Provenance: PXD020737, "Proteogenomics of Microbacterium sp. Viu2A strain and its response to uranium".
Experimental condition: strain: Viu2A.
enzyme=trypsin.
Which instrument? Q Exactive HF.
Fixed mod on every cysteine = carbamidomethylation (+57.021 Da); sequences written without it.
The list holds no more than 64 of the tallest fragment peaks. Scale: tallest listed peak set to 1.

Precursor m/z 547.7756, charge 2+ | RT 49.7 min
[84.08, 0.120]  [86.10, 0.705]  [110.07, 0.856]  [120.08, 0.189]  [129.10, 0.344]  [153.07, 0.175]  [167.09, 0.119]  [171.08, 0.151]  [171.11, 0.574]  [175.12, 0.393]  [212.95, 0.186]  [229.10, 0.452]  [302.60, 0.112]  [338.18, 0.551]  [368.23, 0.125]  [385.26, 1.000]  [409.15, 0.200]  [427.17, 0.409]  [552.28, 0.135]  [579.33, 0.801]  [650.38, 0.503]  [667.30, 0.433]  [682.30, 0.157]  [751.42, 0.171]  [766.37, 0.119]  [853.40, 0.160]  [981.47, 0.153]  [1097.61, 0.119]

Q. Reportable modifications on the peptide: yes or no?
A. No, there is none to report.

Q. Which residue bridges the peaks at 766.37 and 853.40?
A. The gap comes to 87.03. The residue that fits is serine (S), residue mass 87.03.

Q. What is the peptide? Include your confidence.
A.
  LGASVDVDYR [99%]

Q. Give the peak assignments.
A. 86.10: Imm-L/I | 171.11: b2 | 175.12: y1 | 338.18: y2 | 552.28: y4 | 667.30: y5 | 766.37: y6 | 853.40: y7 | 981.47: y9

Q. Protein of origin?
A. AAA family ATPase (MLI01_05910, A0A4Y4B258, Microbacterium maritypicum), residues 1138 to 1147 (not unique: other genes encoding it, 3).

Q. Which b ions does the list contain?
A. b2.